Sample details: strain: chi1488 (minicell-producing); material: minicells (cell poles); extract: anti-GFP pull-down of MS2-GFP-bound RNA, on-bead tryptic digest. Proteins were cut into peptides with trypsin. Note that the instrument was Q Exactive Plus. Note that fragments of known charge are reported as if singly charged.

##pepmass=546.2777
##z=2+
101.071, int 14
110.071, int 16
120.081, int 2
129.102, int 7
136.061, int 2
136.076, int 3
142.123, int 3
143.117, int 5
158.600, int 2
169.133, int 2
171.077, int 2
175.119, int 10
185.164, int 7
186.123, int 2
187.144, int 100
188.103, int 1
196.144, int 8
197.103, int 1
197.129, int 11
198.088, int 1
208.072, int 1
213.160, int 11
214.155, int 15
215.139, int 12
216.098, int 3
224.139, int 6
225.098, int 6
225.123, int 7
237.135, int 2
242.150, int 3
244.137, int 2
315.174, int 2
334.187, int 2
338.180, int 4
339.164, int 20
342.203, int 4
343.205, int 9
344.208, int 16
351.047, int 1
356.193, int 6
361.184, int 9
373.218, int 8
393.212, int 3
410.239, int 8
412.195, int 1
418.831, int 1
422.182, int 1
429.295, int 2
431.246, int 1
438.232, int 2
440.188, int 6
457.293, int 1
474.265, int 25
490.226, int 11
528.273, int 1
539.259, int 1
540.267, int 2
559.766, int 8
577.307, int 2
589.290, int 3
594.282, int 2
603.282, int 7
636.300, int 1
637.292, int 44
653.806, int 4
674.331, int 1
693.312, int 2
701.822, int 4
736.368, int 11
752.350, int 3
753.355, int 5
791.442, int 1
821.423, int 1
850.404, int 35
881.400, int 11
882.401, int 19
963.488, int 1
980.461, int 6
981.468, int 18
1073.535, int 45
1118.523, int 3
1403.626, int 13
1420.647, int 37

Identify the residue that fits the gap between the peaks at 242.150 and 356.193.
Difference 114.043, in line with asparagine (N) (residue mass 114.043).

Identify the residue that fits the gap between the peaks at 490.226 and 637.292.
Delta = 147.066; match: phenylalanine (F) (residue mass 147.068).

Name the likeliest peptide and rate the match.
QLNVFEGER
Certainty: confident, 99%

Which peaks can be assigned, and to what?
* 101.071 = a1
* 120.081 = imm. F
* 175.119 = y1
* 214.155 = a2
* 224.139 = b2-H2O
* 225.123 = b2-NH3
* 242.150 = b2
* 338.180 = b3-H2O
* 339.164 = b3-NH3
* 356.193 = b3
* 361.184 = y3
* 438.232 = b4-NH3
* 490.226 = y4
* 637.292 = y5
* 736.368 = y6
* 850.404 = y7
* 963.488 = y8

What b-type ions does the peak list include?
b2 and b3.

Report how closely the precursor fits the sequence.
m/z calculated: 546.2776. Resulting error: +0.1 ppm.